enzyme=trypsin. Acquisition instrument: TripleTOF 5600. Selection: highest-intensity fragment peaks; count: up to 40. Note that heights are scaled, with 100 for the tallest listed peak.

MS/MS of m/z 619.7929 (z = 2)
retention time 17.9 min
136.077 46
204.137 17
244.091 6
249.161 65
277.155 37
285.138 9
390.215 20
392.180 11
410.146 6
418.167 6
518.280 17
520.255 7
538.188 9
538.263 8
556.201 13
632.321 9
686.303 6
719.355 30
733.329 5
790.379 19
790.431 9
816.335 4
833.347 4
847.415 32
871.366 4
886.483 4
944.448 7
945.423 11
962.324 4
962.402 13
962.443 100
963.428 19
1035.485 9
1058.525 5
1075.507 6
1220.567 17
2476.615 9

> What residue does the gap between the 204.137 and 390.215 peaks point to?
Taking the difference yields 186.078, in agreement with tryptophan (W), residue mass 186.079.

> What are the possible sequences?
YLDGASNGAWGK
How sure: very high, 99%

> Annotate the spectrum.
imm. Y (136.08); y2 (204.14); a2 (249.16); b2 (277.16); y3 (390.22); b3 (392.18); y5 (518.28); y11 2+ (538.26); y6 (632.32); y7 (719.36); y8 (790.38); y9 (847.42); y10-NH3 (945.42); y10 (962.44); y11 (1075.51)

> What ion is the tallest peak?
m/z 962.443 is due to y10, that is, the last 10 residues (DGASNGAWGK), charge 1+.

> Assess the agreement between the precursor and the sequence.
Error -1.2 ppm vs. calculated m/z 619.7937.